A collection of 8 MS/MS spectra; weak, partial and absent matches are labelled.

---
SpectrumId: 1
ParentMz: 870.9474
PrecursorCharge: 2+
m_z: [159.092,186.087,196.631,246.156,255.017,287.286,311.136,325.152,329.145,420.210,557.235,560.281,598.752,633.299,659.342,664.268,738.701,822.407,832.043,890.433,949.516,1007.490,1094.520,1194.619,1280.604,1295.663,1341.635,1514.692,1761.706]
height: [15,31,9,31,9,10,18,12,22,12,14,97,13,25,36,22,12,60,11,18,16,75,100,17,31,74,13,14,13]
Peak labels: 1295.663 [y13]; 329.145 [b4-H2O]; 1194.619 [y12]; 949.516 [y9]; 420.210 [y4]
Rank 1: SASTVTSSATITTLDSAK
Match probability: 0.60
Runners-up: another sequence or form, probability 0.40
Precursor neutral mass: 1739.880 Da

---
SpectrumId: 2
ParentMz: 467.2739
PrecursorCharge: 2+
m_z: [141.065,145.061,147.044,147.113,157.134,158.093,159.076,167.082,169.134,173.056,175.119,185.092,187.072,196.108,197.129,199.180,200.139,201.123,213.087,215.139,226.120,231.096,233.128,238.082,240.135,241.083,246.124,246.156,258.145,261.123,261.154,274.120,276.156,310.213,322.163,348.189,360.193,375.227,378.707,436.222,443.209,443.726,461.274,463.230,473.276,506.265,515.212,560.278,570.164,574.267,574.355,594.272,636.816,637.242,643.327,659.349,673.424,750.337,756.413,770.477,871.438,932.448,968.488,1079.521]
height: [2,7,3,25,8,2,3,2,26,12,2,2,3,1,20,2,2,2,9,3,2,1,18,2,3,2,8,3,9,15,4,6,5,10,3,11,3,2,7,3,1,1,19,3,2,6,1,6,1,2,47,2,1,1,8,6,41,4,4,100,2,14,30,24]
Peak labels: 770.477 [y7]; 574.355 [y5]; 673.424 [y6]; 169.134 [int. PV-CO]; 147.113 [y1]; 197.129 [int. PV]; 461.274 [y4]; 233.128 [a2]; 261.123 [b2]; 348.189 [y3]; 310.213 [int. PVI]; 261.154 [y2]; 360.193 [b3]; 201.123 [int. LS]; 473.276 [b4]
Rank 1: YPVILSNK
Match probability: 0.99
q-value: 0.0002
Precursor neutral mass: 932.533 Da

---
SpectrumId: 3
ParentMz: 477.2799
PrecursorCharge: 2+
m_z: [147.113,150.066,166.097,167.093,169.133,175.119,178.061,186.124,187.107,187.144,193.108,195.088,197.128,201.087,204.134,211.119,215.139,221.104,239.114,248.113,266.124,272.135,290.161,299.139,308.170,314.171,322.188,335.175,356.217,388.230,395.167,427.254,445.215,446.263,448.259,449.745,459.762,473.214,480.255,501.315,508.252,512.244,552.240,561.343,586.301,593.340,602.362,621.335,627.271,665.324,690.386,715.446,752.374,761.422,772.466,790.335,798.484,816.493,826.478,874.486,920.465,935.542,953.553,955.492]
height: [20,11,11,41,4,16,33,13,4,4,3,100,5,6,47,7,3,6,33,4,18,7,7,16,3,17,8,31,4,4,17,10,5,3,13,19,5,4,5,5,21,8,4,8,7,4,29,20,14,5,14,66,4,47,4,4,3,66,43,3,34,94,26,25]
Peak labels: 816.493 [y7]; 715.446 [y6]; 239.114 [b2]; 602.362 [y5]; 953.553 [precursor]; 175.119 [y1]; 211.119 [a2]; 272.135 [y2-NH3]; 221.104 [b2-H2O]; 501.315 [y4]; 388.230 [y3]; 798.484 [y7-H2O]
Rank 1: HTLTLVNR
Match probability: 0.99
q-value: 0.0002
Precursor neutral mass: 952.545 Da

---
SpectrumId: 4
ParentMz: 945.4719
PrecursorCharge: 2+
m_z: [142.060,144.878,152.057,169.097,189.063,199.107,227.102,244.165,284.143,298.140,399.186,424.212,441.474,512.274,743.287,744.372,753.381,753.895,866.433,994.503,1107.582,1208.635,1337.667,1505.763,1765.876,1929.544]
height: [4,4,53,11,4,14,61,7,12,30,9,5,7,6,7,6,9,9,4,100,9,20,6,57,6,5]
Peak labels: 994.503 [y8]; 227.102 [int. PE]; 1505.763 [y13]; 298.140 [int. APE]; 1208.635 [y10]; 199.107 [int. PE-CO]; 169.097 [int. AP]; 399.186 [int. PAET]; 1107.582 [y9]; 753.381 [y13²⁺]; 244.165 [y2]; 744.372 [y13-H2O²⁺]; 1337.667 [y11]; 866.433 [y15²⁺]
Rank 1: SAPEPAETLPFVFEMPK
Match probability: 0.90
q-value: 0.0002
Precursor neutral mass: 1888.929 Da

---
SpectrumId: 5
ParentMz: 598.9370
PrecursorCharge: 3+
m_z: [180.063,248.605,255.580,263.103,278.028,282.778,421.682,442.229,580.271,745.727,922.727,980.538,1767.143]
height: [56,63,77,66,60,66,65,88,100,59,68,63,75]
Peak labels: 580.271 [y4]; 263.103 [b2]
Rank 1: DFAQVYDAYAAFEER
Match probability: 0.60
Runners-up: another sequence or form, probability 0.40
Precursor neutral mass: 1793.789 Da

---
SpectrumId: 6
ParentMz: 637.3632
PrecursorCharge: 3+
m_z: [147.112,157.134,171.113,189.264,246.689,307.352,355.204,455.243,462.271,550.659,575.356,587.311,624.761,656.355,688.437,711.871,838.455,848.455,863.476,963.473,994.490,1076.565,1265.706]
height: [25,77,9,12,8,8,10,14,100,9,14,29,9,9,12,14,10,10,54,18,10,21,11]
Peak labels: 462.271 [y4]; 157.134 [a2]; 863.476 [y15²⁺]; 147.112 [y1]; 1076.565 [b10-NH3]; 575.356 [y5]; 688.437 [y6]; 838.455 [b15-NH3²⁺]
Rank 1: ALPVREVQEAELLPFAK
Match probability: 0.90
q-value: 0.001
Precursor neutral mass: 1909.068 Da

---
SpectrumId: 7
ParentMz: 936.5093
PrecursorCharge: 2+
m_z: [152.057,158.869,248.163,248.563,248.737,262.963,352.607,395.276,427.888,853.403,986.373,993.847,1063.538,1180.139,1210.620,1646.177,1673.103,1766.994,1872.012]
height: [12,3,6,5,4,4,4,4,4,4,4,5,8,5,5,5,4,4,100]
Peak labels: 1872.012 [precursor]; 1063.538 [b9]; 248.163 [y2]; 1210.620 [b10]; 853.403 [b7]
Rank 1: [Gln->pyro-Glu]-QREDIEVPLFISTLTK
Match probability: 0.90
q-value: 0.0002
Precursor neutral mass: 1871.004 Da

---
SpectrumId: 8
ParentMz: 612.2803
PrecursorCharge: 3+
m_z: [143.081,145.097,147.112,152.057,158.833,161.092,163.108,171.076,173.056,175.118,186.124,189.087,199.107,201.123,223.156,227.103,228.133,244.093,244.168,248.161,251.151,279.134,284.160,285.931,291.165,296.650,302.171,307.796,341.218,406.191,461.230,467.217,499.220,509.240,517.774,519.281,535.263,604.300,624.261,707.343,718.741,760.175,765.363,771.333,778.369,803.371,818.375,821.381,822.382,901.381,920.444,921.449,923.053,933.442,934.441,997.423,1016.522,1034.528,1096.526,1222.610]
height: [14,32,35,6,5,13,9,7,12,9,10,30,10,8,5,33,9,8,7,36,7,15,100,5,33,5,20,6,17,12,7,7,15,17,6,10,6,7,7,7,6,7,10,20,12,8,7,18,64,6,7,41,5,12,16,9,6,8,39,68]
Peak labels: 248.161 [y2]; 147.112 [y1]; 771.333 [y6]; 821.381 [b8-NH3]; 509.240 [y4]; 499.220 [y8²⁺]; 997.423 [y8]; 624.261 [y5]; 467.217 [y8-CH4SO²⁺]
Rank 1: SPHTVTNTPEFDNM[Oxidation]TK
Match probability: 0.90
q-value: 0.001
Precursor neutral mass: 1833.819 Da

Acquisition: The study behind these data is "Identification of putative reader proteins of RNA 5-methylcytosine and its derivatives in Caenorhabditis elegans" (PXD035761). Species: Caenorhabditis elegans. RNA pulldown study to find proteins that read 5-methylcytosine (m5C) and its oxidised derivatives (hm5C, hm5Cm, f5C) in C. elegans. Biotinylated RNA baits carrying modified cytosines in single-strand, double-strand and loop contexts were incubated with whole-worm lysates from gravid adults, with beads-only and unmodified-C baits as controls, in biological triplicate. Digestion: trypsin. Acquired on Q Exactive. Fragment peaks have been charge-reduced to 1+ wherever their charge could be determined.